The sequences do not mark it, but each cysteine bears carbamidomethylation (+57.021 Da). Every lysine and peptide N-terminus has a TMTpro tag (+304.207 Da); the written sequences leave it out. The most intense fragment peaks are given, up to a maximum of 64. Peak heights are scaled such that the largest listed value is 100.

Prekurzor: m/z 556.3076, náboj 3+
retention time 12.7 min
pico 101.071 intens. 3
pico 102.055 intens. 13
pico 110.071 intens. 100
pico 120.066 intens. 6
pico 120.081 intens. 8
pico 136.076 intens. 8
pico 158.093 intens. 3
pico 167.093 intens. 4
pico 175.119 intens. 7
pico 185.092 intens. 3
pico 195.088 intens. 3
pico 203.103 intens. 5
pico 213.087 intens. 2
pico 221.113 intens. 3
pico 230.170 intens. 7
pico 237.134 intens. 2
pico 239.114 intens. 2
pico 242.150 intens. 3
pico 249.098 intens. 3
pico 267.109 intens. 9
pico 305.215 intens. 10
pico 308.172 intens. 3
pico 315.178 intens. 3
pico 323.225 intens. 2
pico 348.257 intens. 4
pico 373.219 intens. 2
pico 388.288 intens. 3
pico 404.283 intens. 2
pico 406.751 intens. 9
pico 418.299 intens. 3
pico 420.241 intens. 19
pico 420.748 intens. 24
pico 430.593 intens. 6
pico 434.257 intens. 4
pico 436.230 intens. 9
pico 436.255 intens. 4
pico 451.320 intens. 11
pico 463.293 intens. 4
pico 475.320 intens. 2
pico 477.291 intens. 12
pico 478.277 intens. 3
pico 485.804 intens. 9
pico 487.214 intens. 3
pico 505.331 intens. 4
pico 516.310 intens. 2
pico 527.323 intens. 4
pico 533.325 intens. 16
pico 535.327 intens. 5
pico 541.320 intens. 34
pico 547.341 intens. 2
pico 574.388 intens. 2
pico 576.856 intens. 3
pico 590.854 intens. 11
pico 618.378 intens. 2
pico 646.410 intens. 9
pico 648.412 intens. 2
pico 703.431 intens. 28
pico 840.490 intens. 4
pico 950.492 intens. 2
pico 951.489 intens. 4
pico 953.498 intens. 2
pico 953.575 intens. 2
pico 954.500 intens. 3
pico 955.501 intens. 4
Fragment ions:
101.071 → immonium Q
102.055 → y1-H2O
110.071 → immonium H
120.066 → y1
167.093 → int GH-CO
195.088 → int GH
203.103 → y2-H2O
221.113 → y2
237.134 → int VH
239.114 → int HE-CO
242.150 → int LQ
249.098 → int HE-H2O
267.109 → int HE
305.215 → tag ion
308.172 → int LGH
420.241 → b1
420.748 → b5^2
436.230 → int GHLQ
477.291 → b6^2
478.277 → int HLQV
487.214 → y4
505.331 → a2
533.325 → b2
541.320 → b7^2
590.854 → b8^2
646.410 → b3
703.431 → b4
840.490 → b5
953.575 → b6
Putative peptide: DLLGHLQVHETT (0.99)
Modified residues: only the fixed ones
Formula: C67[13C]7H120N18[15N]2O23
Calculated monoisotopic mass: 1665.9011 Da
Precursor error: -0.1 ppm
Bonds covered: 10 of 11
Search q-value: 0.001

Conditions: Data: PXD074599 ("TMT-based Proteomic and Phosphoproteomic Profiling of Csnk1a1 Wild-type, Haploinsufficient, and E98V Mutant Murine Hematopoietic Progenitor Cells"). The specimen is from Mus musculus. The study profiles the proteome and phosphoproteome of murine hematopoietic progenitor cells carrying different Csnk1a1 genotypes: wild type, heterozygous floxed, Cre-excised haploinsufficient (modelling del(5q) MDS) and the E98V point mutant. All genotypes were multiplexed with TMTpro 16-plex labelling, and the pooled peptides were high-pH fractionated, with phosphopeptides enriched for the phosphoproteome. Sample conditions: material: hematopoietic progenitor cells; extract: total proteome; mixed genotypes: Csnk1a1 wild type, heterozygous floxed, haploinsufficient, E98V mutant; fraction: 28. Proteins were subjected to digestion with trypsin. Spectra were acquired by HCD fragmentation; the instrument was Orbitrap Exploris 480.